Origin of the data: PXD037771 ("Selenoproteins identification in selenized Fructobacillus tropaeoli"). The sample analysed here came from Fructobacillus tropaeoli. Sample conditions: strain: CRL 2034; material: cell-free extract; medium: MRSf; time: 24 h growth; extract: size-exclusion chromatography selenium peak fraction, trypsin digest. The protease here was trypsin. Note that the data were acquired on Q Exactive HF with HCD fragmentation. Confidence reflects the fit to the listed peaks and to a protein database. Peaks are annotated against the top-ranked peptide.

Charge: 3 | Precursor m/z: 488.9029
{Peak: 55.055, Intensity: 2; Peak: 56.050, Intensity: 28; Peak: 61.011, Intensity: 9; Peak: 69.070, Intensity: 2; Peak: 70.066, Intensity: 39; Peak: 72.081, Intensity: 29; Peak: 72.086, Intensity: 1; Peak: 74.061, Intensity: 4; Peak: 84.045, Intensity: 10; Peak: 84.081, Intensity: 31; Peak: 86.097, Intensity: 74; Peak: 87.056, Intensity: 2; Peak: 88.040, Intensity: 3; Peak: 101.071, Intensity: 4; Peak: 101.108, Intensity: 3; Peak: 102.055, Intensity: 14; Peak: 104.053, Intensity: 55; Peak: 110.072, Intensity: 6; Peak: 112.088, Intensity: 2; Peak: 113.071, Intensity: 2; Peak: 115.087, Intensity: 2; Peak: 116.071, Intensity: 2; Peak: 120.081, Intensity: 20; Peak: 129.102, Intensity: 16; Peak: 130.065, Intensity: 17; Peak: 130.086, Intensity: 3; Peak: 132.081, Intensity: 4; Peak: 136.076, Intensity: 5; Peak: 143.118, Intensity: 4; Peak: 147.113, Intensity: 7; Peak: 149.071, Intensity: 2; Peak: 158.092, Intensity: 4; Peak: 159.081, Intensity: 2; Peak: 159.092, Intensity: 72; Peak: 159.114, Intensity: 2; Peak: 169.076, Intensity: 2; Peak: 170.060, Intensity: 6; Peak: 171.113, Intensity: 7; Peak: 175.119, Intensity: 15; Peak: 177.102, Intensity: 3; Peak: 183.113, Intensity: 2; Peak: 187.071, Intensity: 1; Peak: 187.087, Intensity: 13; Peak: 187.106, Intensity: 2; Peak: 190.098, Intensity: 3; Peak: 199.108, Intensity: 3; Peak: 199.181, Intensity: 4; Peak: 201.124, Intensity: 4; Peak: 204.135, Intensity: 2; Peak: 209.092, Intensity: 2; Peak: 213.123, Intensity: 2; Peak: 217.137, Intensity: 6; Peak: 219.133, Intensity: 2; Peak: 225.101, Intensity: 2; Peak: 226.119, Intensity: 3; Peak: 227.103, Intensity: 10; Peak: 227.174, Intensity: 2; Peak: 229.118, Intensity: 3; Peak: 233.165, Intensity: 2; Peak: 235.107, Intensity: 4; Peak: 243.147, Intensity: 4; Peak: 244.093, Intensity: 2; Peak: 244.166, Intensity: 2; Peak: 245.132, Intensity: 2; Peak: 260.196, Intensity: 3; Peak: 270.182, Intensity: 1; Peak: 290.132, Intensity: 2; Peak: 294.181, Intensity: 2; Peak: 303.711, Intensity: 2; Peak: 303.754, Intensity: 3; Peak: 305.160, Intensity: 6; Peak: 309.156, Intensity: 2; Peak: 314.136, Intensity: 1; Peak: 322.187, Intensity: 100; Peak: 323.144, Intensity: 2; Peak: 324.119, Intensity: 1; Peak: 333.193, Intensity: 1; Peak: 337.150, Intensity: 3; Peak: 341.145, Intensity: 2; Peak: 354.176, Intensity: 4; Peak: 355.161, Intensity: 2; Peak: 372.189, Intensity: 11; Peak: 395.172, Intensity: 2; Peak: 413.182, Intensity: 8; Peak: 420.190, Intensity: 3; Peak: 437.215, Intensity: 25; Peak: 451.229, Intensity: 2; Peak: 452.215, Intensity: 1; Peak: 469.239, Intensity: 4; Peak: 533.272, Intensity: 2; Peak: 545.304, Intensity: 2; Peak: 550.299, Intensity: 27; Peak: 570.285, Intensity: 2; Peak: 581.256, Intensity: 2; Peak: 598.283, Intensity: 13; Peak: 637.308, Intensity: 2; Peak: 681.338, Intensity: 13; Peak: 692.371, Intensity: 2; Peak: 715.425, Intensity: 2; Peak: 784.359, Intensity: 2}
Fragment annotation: 322.187 [y2], 86.097 [imm. L/I], 159.092 [imm. W], 104.053 [imm. M], 70.066 [imm. P], 84.081 [imm. K-17], 550.299 [y4], 437.215 [y3], 120.081 [imm. F], 175.119 [y1], 102.055 [imm. E], 598.283 [b5], 681.338 [y5], 372.189 [b3], 84.045 [imm. E-18], 227.103 [internal EP], 413.182 [internal PEW], 305.160 [y2-17], 217.137 [internal ML-28], 201.124 [internal LD-28], 243.147 [b2], 354.176 [b3-18], 469.239 [b4], 158.092 [y1-17], 420.190 [y3-17], 229.118 [internal LD], 226.119 [b2-17], 199.108 [internal EP-28], 101.108 [a1], 88.040 [imm. D], 244.093 [internal NE], 395.172 [internal PEW-18], 209.092 [internal EP-18], 784.359 [b6], 245.132 [internal ML], 87.056 [imm. N], 113.071 [b2-18^2+], 581.256 [b5-17], 355.161 [b3-17], 112.088 [imm. R-17], 341.145 [internal NEP], 570.285 [a5], 533.272 [y4-17], 451.229 [b4-18], 452.215 [b4-17]
Putative peptide: KNEPEWMLDFR - 0.99
Mods: none | Molecular formula: C66H97N17O19S | Error: +0.1 ppm | Explained intensity: 72% | Bonds covered: 9 of 10 | Protein's organism: Fructobacillus tropaeoli | Residues whose order the peaks leave open: K1-N2